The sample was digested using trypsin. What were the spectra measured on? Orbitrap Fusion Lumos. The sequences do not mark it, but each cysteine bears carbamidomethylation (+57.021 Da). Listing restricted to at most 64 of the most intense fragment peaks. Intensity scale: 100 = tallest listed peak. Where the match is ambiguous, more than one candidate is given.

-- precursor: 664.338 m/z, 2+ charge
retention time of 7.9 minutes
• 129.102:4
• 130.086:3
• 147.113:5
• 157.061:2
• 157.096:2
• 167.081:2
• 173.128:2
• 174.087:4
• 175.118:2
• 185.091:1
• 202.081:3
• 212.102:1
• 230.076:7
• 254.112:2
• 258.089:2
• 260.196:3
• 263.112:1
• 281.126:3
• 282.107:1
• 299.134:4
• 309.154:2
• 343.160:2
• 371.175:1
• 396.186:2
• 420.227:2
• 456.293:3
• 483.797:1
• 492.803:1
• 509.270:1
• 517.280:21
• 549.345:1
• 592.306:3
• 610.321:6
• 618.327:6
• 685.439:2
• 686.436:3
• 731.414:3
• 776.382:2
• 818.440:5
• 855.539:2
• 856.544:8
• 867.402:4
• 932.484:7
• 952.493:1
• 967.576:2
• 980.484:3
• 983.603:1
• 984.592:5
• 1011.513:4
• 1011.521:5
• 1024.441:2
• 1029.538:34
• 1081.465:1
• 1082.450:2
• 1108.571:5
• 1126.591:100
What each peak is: 147.113 [y1], 260.196 [y2], 420.227 [y3], 517.280 [y4], 618.327 [y5], 731.414 [y6], 818.440 [y7], 932.484 [y8], 1029.538 [y9], 1126.591 [y10], 202.081 [b2], 299.134 [b3], 396.186 [b4], 129.102 [y1-H2O], 130.086 [y1-NH3], 1011.521 [y9-H2O], 1108.571 [y10-H2O], 281.126 [b3-H2O], 282.107 [b3-NH3], 174.087 [a2], 157.096 [internal SP-CO], 167.081 [internal SP-H2O], 185.091 [internal SP], 212.102 [internal PN], 258.089 [internal PC], 309.154 [internal PPN], 371.175 [internal PCL], 509.270 [internal PPNSL], 610.321 [internal PPNSLT]
Rank 1: NSPPNSLTPCLK
Confidence: 99%
Theoretical neutral mass: 1326.6602 Da
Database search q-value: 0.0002
Residues the ladder does not order: N1-S2